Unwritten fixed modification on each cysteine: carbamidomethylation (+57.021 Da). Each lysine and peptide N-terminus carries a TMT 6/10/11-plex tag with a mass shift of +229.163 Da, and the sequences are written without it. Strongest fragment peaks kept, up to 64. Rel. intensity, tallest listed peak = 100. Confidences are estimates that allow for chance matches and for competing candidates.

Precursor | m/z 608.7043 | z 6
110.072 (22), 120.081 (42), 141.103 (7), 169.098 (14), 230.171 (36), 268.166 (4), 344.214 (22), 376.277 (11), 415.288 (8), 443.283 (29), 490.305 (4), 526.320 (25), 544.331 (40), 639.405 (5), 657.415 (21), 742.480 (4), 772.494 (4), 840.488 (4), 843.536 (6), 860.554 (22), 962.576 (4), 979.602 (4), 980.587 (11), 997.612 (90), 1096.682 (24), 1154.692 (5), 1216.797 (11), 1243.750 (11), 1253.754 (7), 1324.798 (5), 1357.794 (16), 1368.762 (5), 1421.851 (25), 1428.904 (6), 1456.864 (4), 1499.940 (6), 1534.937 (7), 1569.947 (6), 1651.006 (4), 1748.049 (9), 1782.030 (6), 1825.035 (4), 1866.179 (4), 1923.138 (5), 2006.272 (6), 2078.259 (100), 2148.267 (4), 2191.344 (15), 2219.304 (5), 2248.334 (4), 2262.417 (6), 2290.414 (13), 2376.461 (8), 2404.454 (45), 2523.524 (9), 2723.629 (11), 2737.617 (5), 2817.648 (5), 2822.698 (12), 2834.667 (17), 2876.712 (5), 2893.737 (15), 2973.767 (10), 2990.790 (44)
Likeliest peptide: NVTLPAVFKAPIRPDIVNFVHTNLRK - 0.99
Chemical formula: C161[13C]12H283N42[15N]3O40
Share of listed intensity explained: 85%
Backbone bonds with an ion: 18 of 25
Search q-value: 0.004
Order taken from the database: F8-K9, P11-R13, P14-D15, T22-R25
Fragment annotation: y1+ (376.277), y5+ (860.554), y6+ (997.612), y7+ (1096.682), y8+ (1243.750), y9+ (1357.794), y10+ (1456.864), y11+ (1569.947), y13+ (1782.030), y16+ (2148.267), y17+ (2219.304), y19+ (2723.629), y20+ (2822.698), y21+ (2893.737), y22+ (2990.790), b1+ (344.214), b2+ (443.283), b3+ (544.331), b4+ (657.415), b9+ (1428.904), b10+ (1499.940), b13+ (1866.179), b15+ (2078.259), b16+ (2191.344), b17+ (2290.414), b18+ (2404.454), y4-NH3+ (742.480), y6-H2O+ (979.602), y6-NH3+ (980.587), y6-H2O++ (490.305), y21-NH3+ (2876.712), y22-NH3+ (2973.767), b3-H2O+ (526.320), b4-H2O+ (639.405), a2+ (415.288), a17+ (2262.417), a18+ (2376.461), int. PA-CO (141.103), int. PA (169.098), int. PAV (268.166), int. PAVFK (772.494), int. PAVFKA (843.536), H immonium (110.072), F immonium (120.081), tag ion (230.171)

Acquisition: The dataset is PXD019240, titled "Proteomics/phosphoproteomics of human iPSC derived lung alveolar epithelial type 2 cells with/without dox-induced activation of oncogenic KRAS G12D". This sample is of Homo sapiens origin. The protein sample was treated with trypsin for digestion. Acquisition instrument: Q Exactive HF-X. The software merged each recognised isotope cluster into one peak at charge 1.